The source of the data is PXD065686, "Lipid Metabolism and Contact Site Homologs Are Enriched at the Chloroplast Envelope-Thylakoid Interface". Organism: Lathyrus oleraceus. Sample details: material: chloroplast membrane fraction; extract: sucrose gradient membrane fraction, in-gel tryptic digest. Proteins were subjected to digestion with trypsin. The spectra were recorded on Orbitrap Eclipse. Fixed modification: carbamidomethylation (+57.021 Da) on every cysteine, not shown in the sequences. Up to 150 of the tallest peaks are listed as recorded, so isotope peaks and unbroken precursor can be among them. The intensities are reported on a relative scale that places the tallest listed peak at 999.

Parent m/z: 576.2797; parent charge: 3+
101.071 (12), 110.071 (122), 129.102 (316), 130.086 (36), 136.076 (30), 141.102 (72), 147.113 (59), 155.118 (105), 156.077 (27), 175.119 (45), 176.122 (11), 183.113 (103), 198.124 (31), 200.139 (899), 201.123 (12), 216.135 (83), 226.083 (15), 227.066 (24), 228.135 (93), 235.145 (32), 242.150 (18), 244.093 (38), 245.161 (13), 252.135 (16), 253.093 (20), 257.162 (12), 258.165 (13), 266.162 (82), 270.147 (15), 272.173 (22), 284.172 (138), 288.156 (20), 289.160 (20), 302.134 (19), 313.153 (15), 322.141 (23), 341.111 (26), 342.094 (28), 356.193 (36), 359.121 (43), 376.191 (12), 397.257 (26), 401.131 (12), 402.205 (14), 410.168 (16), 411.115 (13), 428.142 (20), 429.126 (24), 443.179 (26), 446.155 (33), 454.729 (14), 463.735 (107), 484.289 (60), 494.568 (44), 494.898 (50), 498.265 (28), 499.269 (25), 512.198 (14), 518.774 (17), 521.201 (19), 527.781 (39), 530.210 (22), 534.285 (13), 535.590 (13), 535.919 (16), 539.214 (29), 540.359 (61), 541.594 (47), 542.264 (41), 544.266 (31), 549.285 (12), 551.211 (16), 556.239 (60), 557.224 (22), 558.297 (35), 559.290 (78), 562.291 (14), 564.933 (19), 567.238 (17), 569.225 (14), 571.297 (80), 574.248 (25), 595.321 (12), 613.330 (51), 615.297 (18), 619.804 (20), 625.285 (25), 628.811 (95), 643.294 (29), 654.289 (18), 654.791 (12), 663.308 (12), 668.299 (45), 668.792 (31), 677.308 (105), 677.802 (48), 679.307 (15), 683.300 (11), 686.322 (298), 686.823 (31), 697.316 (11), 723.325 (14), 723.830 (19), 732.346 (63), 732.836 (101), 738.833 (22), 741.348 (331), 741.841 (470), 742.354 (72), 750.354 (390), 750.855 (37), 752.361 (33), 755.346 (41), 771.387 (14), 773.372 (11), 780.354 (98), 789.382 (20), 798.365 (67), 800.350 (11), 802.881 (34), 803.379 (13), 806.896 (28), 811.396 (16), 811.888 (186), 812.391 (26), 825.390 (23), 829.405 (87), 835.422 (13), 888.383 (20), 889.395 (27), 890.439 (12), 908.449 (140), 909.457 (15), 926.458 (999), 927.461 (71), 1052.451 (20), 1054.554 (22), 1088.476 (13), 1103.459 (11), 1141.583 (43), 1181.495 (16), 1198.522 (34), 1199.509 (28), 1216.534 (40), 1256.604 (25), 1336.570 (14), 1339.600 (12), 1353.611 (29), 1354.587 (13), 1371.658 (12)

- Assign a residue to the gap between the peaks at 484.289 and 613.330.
  Gap of 129.041 observed, consistent with residue mass 129.043 for glutamate (E).

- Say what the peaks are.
  m/z 147.11: y1
m/z 284.17: y2
m/z 397.26: y3
m/z 484.29: y4
m/z 613.33: y5
m/z 829.41: y7
m/z 926.46: y8
m/z 463.74: y8^2+
m/z 1054.55: y9
m/z 527.78: y9^2+
m/z 1141.58: y10
m/z 571.30: y10^2+
m/z 1256.60: y11
m/z 628.81: y11^2+
m/z 686.32: y12^2+
m/z 750.35: y13^2+
m/z 806.90: y14^2+
m/z 228.14: b2
m/z 356.19: b3
m/z 129.10: y1-H2O
m/z 130.09: y1-NH3
m/z 266.16: y2-H2O
m/z 595.32: y5-H2O
m/z 811.40: y7-H2O
m/z 908.45: y8-H2O
m/z 454.73: y8-H2O^2+
m/z 518.77: y9-H2O^2+
m/z 562.29: y10-H2O^2+
m/z 619.80: y11-H2O^2+
m/z 741.35: y13-H2O^2+
m/z 741.84: y13-NH3^2+
m/z 569.23: b5-NH3
m/z 200.14: a2
m/z 183.11: int(SL-H2O)
m/z 198.12: int(SK-H2O)
m/z 201.12: int(SL)
m/z 216.14: int(SK)
m/z 242.15: int(IQ)
m/z 244.09: int(QD)
m/z 359.12: int(QDD)
m/z 443.18: int(PSEE)
m/z 446.16: int(QDDS)
m/z 530.21: int(PSEES)
m/z 643.29: int(PSEESL)
m/z 101.07: imm. Q
m/z 110.07: imm. H
m/z 686.82: y12^2+ M+1
m/z 750.86: y13^2+ M+1
m/z 909.46: y8-H2O M+1
m/z 927.46: y8 M+1

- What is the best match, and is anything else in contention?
  NIQDDSKPSEESLHK (almost certain)

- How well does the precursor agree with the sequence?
  Theory gives m/z 576.2796; the error is then +0.2 ppm.

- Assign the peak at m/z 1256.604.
  The signal at m/z 1256.604 is annotated y11: the last 11 residues (DSKPSEESLHK), charge 1+.